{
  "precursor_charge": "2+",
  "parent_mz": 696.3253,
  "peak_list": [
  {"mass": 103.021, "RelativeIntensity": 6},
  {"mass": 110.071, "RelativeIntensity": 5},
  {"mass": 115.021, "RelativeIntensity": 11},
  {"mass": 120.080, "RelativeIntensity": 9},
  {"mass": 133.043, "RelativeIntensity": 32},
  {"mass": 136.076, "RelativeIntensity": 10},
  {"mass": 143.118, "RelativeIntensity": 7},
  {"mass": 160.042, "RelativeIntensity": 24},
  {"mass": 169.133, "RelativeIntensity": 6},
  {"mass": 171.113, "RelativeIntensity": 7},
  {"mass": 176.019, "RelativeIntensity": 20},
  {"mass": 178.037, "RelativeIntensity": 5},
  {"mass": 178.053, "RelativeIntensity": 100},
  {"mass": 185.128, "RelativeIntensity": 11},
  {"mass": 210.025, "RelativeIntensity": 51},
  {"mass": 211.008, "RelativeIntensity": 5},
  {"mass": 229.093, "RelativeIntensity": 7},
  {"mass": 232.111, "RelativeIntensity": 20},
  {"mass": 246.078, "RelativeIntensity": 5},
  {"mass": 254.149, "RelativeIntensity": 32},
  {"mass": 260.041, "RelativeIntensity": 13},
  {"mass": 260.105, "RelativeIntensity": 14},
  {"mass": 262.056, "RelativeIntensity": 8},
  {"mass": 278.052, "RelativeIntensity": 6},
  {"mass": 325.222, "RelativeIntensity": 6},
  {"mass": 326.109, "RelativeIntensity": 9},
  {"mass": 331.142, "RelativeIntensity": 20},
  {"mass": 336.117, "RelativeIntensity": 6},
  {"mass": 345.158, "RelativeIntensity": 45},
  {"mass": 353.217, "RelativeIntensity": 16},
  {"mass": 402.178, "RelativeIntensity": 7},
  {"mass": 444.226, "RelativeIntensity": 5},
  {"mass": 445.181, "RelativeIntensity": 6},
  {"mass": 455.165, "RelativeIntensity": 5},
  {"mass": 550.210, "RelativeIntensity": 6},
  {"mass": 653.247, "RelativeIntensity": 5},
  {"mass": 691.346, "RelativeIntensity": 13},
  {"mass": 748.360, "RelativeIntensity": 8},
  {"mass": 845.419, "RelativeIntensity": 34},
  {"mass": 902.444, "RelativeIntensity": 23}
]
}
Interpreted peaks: 691.346 -> y6, 748.360 -> y7 +G, 845.419 -> y8 +P, 902.444 -> y9 +G, 229.093 -> b4, 326.109 -> b5-NH3, 120.080 -> imm F
Proposed peptides:
  GGGGNFGPGPGSNFR(me), 35%
  something unlisted, 65%
Precursor neutral mass: 1390.636 Da

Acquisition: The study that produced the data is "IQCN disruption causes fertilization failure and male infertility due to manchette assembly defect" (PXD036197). The sample originates from Mus musculus. The study examines how loss of the IQ-motif protein IQCN causes sperm head defects and fertilization failure. Calmodulin was immunoprecipitated from testes of wild-type and Iqcn knockout mice (two per group) and co-precipitated proteins were quantified label-free by LC-MS to find calmodulin-binding proteins altered by IQCN loss. Conditions of this sample: strain: C57BL/6J; material: testis; time: 8 weeks of age; extract: calmodulin immunoprecipitation eluate. The digesting enzyme was trypsin. Instrument | Q Exactive HF. Peaks come from MaxQuant's processed lists, in which most multiply charged fragments are given as 1+.